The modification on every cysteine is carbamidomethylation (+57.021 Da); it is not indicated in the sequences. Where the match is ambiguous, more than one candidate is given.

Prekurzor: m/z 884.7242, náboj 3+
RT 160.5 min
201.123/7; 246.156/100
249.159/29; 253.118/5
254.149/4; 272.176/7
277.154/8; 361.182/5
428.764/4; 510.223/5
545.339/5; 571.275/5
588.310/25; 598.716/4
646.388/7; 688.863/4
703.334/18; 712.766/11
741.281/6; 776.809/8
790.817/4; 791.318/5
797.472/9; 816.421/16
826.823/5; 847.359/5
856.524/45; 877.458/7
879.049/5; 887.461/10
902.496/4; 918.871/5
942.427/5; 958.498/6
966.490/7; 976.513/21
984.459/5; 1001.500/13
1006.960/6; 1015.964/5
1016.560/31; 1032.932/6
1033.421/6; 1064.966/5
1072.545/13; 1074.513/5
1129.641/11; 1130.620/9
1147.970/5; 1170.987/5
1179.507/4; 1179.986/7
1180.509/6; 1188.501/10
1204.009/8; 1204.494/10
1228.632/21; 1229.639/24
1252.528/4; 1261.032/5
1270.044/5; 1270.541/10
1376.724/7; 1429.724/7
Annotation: 246.156 (y2), 249.159 (a2), 277.154 (b2), 361.182 (y3), 571.275 (y5-NH3), 588.310 (y5), 703.334 (y6), 816.421 (y7), 879.049 (parent-NH3³⁺), 887.461 (y8), 942.427 (y17²⁺), 984.459 (y9-NH3), 1001.500 (y9), 1006.960 (y18-H2O²⁺), 1015.964 (y18²⁺), 1064.966 (y19-NH3²⁺), 1072.545 (y10), 1179.507 (y21-H2O²⁺), 1179.986 (y21-NH3²⁺), 1188.501 (y21²⁺), 1228.632 (y12), 1229.639 (y12 M+1), 1261.032 (y22-H2O²⁺), 1270.044 (y22²⁺), 1270.541 (y22²⁺ M+1)
Match: IYDDDFFQNLDGVANALDNIDAR, carrying a potassium ion in place of a proton (+37.956 Da) at an undetermined site (confidence 90%)
Protein: Ubiquitin-like modifier-activating enzyme 1 (Uba1, Q02053)
Protein's organism: Mus musculus

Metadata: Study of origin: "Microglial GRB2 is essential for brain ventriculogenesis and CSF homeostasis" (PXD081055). Biological source: Mus musculus. Sample details: material: whole brain; genotype: microglia-specific Grb2 knockout (Cx3cr1-Cre Grb2 fl/fl); health: hydrocephalus. Enzyme used for proteolysis: trypsin. Instrument: Q Exactive Plus (fragmentation by HCD).